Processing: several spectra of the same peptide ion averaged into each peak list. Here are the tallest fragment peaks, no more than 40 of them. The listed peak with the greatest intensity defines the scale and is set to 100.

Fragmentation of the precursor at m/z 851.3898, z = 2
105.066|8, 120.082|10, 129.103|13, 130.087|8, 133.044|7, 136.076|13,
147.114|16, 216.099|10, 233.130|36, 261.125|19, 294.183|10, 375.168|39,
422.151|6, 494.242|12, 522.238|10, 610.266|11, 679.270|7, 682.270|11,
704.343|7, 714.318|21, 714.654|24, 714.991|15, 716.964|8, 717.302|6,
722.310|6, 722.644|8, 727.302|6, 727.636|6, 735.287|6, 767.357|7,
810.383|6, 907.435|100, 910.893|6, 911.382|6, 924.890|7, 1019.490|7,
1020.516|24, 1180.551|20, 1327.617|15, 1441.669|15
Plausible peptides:
  PYNFC[Carbamidomethyl]LPSLSC[Carbamidomethyl]RTS (0.99)
Mods: carbamidomethylation on C5 and carbamidomethylation on C11
Explained intensity: 62%
Bonds covered: 7 of 13
Residues whose order the peaks leave open: P1-Y2, S8-L9, S10-S14
Marked peaks: {"907.435": "y8", "375.168": "b3", "233.130": "a2", "1020.516": "y9", "1180.551": "y10", "261.125": "b2", "1441.669": "y12", "1327.617": "y11", "136.076": "Y immonium", "494.242": "a4", "682.270": "b5", "610.266": "y5", "522.238": "b4", "120.082": "F immonium", "133.044": "C(cam) immonium", "422.151": "int NFC[Carbamidomethyl]", "810.383": "y7"}

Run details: The sample was obtained from Homo sapiens. Dissociation method: HCD.